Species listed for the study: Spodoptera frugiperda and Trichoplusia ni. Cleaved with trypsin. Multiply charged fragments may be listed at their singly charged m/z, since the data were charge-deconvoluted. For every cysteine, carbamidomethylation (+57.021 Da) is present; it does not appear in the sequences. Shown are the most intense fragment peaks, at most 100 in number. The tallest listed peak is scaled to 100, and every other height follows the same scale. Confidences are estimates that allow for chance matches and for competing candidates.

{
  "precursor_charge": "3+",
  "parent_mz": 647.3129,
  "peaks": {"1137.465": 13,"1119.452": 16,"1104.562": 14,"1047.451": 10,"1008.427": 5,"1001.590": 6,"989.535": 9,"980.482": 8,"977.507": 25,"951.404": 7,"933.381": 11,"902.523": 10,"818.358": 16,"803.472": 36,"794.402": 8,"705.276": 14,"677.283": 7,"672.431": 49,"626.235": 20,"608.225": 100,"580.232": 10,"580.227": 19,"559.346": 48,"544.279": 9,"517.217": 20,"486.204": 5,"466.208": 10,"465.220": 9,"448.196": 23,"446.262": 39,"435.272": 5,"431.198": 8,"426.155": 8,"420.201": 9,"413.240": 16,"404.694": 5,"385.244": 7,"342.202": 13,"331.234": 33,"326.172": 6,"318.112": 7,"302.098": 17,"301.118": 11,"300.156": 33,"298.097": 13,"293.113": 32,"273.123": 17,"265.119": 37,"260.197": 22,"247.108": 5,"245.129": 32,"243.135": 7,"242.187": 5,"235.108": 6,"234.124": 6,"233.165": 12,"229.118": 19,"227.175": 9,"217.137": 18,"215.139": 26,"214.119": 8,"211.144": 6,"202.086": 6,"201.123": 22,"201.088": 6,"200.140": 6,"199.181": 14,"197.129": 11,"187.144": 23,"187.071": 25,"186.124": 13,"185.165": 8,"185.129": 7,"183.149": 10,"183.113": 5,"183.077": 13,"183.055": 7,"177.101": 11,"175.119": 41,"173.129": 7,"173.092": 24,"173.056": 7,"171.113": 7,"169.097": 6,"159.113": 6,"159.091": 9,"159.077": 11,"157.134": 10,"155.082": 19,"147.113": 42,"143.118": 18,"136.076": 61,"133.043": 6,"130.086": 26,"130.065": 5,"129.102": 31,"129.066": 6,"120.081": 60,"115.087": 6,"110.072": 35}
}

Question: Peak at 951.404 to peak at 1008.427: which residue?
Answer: Between the peaks lies a gap of 57.023, matching glycine (G), for which the residue mass is 57.021.

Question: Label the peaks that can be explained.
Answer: 147.113: y1 +K, 260.197: y2 +L, 331.234: y3 +A, 446.262: y4 +D, 559.346: y5 +L, 672.431: y6 +L, 803.472: y7 +M, 989.535: y9 +GE, 1104.562: y10 +D, 201.088: b2 +EA, 466.208: b5 +GAH, 626.235: b6 +C, 951.404: b9 +PLD, 1008.427: b10 +G, 1137.465: b11 +E, 129.102: y1-H2O, 130.086: y1-NH3, 242.187: y2-H2O, 183.077: b2-H2O, 448.196: b5-H2O, 608.225: b6-H2O, 705.276: b7-H2O, 818.358: b8-H2O, 933.381: b9-H2O, 1119.452: b11-H2O, 173.092: a2, 300.156: int(LDA), 302.098: int(DGE), 318.112: int(GEM), 326.172: int(PLD), 342.202: int(LLD), 413.240: int(LLDA), 426.155: int(GAHC), 431.198: int(GEML), 486.204: int(CPLD), 110.072: imm(H), 133.043: imm(C(cam))

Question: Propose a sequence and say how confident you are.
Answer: EAGAHCPLDGEMLLDALK
Est. probability: 99%